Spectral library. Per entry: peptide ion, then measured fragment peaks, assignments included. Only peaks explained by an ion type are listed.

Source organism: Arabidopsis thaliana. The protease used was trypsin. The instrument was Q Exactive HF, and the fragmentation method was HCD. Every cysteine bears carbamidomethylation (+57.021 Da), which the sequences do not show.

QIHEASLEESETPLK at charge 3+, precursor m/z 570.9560
(102.055 68) [immonium E]
(110.071 13) [immonium H]
(129.102 18) [y1-H2O]
(130.087 12) [y1-NH3]
(147.113 23) [y1]
(183.150 10) [internal PL-CO]
(199.071 8) [internal ES-H2O]
(211.145 7) [internal PL]
(217.082 11) [internal ES]
(241.083 17) [internal EE-H2O]
(243.134 11) [internal LE]
(259.093 16) [internal EE]
(260.197 12) [y2]
(267.109 9) [internal HE]
(324.657 14) [b6-H2O^2]
(357.249 100) [y3]
(361.198 8) [b3-H2O]
(362.182 7) [b3-NH3]
(379.208 13) [b3]
(425.179 4) [internal HEAS]
(458.298 52) [y4]
(491.224 14) [b4-NH3]
(508.250 8) [b4]
(561.281 7) [b5-H2O]
(562.264 16) [b5-NH3]
(569.330 8) [y5-H2O]
(579.289 19) [b5]
(587.337 15) [y5]
(648.310 42) [b6-H2O]
(656.360 8) [y6-H2O]
(666.320 49) [b6]
(674.372 76) [y6]
(761.393 27) [b7-H2O]
(779.407 21) [b7]
(785.411 24) [y7-H2O]
(803.414 72) [y7]
(891.425 8) [b8-NH3]
(908.443 15) [b8]
(914.448 18) [y8-H2O]
(932.459 32) [y8]
Assignment confidence: 99%

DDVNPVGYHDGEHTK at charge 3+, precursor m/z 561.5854
(110.072 10) [immonium H]
(129.103 7) [y1-H2O]
(147.113 9) [y1]
(169.134 38) [internal PV-CO]
(184.108 5) [y3-H2O^2]
(186.124 4) [internal VN-CO]
(197.128 15) [internal PV]
(203.066 41) [a2]
(212.102 9) [internal NP]
(214.118 28) [internal VN]
(231.061 88) [b2]
(248.160 20) [y2]
(254.150 10) [internal PVG]
(302.135 15) [a3]
(311.171 16) [internal VNP]
(312.119 6) [b3-H2O]
(330.129 30) [b3]
(367.210 4) [y3-H2O]
(385.220 11) [y3]
(412.188 8) [y7^2]
(417.215 5) [internal PVGY]
(444.172 5) [b4]
(513.224 6) [y9-H2O^2]
(522.230 21) [y9^2]
(571.283 18) [y5]
(571.765 17) [y10^2]
(611.286 19) [y11-H2O^2]
(620.291 100) [y11^2]
(668.306 15) [y6-H2O]
(669.302 16) [internal PVGYHD]
(677.314 30) [y12^2]
(686.313 14) [y6]
(726.847 5) [y13^2]
(823.369 22) [y7]
(986.442 8) [y8]
(1025.447 7) [y9-H2O]
(1043.454 47) [y9]
(1142.526 8) [y10]
(1239.577 6) [y11]
Assignment confidence: 99%

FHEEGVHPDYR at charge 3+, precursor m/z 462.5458
(102.056 11) [immonium E]
(110.072 100) [immonium H]
(120.081 12) [immonium F]
(136.076 9) [immonium Y]
(175.119 8) [y1]
(275.634 10) [y4^2]
(285.136 27) [b2]
(338.182 77) [y2]
(550.261 54) [y4]
(551.255 14) [y9^2]
(687.319 9) [y5]
Assignment confidence: 99%